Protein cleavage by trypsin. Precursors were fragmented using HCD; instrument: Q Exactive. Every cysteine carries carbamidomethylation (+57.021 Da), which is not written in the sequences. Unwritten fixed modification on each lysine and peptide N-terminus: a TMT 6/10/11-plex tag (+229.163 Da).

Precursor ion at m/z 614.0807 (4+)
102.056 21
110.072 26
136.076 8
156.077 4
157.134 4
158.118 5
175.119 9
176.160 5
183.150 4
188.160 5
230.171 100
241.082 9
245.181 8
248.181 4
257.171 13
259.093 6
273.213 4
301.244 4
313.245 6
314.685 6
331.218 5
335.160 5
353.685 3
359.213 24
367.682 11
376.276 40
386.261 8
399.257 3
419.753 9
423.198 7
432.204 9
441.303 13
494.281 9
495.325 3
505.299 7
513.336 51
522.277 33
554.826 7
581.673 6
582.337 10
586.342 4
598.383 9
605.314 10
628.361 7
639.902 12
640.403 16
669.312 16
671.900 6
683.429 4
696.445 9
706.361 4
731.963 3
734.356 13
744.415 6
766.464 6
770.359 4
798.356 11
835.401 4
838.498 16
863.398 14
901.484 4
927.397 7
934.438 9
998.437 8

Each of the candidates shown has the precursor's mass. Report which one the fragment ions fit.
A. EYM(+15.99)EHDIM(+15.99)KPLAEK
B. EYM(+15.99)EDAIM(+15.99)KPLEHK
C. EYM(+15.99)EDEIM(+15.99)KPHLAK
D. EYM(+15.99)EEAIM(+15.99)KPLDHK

EYM(+15.99)EEAIM(+15.99)KPLDHK (D). The number of matched b and y ions is 5 for A, 7 for B, 5 for C and 16 for D.

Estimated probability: 99%
Explained peaks: y1 (376.276), y2 (513.336), y2^2 (257.171), y3 (628.361), y3^2 (314.685), y5 (838.498), y5^2 (419.753), y6^2 (598.383), y6^3 (399.257), y7^2 (671.900), b1 (359.213), b2 (522.277), b3 (669.312), b4 (798.356), b5 (927.397), b6 (998.437), y2-18 (495.325), y7-64^2 (639.902), b3-64 (605.314), b4-64 (734.356), b5-64 (863.398), b6-64 (934.438), a1 (331.218), a2 (494.281), a4 (770.359), internal-EE-18 (241.082), internal-EE (259.093), internal-M(+15.99)K (505.299), internal-KPLD (683.429), imm. E (102.056), imm. H (110.072), imm. Y (136.076), cleaved tag (230.171), y7-64^2 13C (640.403)